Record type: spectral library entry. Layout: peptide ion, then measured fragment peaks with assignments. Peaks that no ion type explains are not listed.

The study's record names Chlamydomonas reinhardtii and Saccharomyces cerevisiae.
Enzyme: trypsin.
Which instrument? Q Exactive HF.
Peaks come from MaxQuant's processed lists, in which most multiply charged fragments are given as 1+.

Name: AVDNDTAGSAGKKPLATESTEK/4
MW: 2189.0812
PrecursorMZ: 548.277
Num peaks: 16
171.113 533 b(2)
258.146 166 a(3)
345.104 192 internal DND
446.151 122 internal DNDT
464.228 146 y(4)
488.251 127 y(9)^2
593.285 86 y(5)
680.370 120 y(13)^2
694.323 98 y(6)
723.897 85 y(14)^2
765.367 266 y(7)
787.925 351 y(16)^2
975.501 999 y(9)
1503.800 873 y(15)
1675.885 628 y(17)
1790.911 411 y(18)
Conf.: confident

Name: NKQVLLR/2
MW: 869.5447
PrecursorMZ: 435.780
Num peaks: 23
72.081 603 V immonium
84.045 80 Q-NH3 immonium
84.081 480 K-NH3 immonium
86.097 999 L/I immonium
87.056 78 a(1)
101.071 84 Q immonium
112.087 93 R-NH3 immonium
158.092 63 y(1)-NH3
175.119 659 y(1)
225.136 88 b(2)-H2O
226.119 377 b(2)-NH3
243.146 232 b(2)
271.178 51 y(2)-NH3
288.203 110 y(2)
353.193 36 b(3)-H2O
354.179 58 b(3)-NH3
371.205 90 b(3)
401.287 213 y(3)
500.355 611 y(4)
611.394 119 y(5)-NH3
628.416 765 y(5)
739.484 116 y(6)-NH3
756.509 218 y(6)
Conf.: confident